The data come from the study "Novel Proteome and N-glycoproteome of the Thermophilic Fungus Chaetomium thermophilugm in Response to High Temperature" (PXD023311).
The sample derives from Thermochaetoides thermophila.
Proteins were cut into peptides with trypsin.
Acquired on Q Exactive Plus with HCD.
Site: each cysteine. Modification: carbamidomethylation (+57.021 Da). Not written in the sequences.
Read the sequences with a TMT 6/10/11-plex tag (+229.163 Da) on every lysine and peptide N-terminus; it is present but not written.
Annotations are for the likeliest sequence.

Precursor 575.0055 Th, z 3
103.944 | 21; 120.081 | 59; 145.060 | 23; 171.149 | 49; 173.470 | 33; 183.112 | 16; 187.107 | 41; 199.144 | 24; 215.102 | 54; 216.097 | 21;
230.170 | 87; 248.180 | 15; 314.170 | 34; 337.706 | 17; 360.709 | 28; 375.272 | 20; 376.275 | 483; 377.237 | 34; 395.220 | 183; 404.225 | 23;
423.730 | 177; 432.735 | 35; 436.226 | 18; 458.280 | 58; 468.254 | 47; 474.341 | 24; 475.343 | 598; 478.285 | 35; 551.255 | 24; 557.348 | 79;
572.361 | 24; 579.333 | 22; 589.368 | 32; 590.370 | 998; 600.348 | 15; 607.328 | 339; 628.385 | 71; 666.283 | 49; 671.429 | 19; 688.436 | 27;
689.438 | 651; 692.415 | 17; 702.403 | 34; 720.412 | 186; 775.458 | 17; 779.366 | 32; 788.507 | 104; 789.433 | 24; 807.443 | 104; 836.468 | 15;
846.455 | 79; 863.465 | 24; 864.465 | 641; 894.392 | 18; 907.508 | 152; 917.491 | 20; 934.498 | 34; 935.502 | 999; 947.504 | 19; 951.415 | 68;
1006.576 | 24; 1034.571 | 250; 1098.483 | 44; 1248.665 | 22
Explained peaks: 120.081 -> immonium F; 145.060 -> internal SG; 171.149 -> internal VV-CO; 187.107 -> internal VD-CO; 199.144 -> internal VV; 215.102 -> internal VD; 216.097 -> internal SGA; 230.170 -> whole tag; 314.170 -> internal VVD; 376.275 -> y1; 377.237 -> b1; 475.343 -> y2; 478.285 -> b2; 572.361 -> y3-H2O; 579.333 -> a3; 590.370 -> y3; 607.328 -> b3; 671.429 -> y4-H2O; 689.438 -> y4; 692.415 -> a4; 702.403 -> b4-H2O; 720.412 -> b4; 788.507 -> y5; 789.433 -> b5-H2O; 807.443 -> b5; 836.468 -> a6; 846.455 -> b6-H2O; 864.465 -> b6; 907.508 -> a7; 917.491 -> b7-H2O; 935.502 -> b7; 1006.576 -> a8; 1034.571 -> b8; 1248.665 -> b10
Interpretation: FTELSGAVVDVK
Posterior probability: 0.99
Chemical formula: C73[13C]8H133N15[15N]2O23; Bond coverage: 11 of 11; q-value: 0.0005; Protein match: ATP-dependent RNA helicase (CTHT_0033080, G0S5I5); Residues: 481-492; Taxon: Chaetomium thermophilum; Order not shown by the fragments: none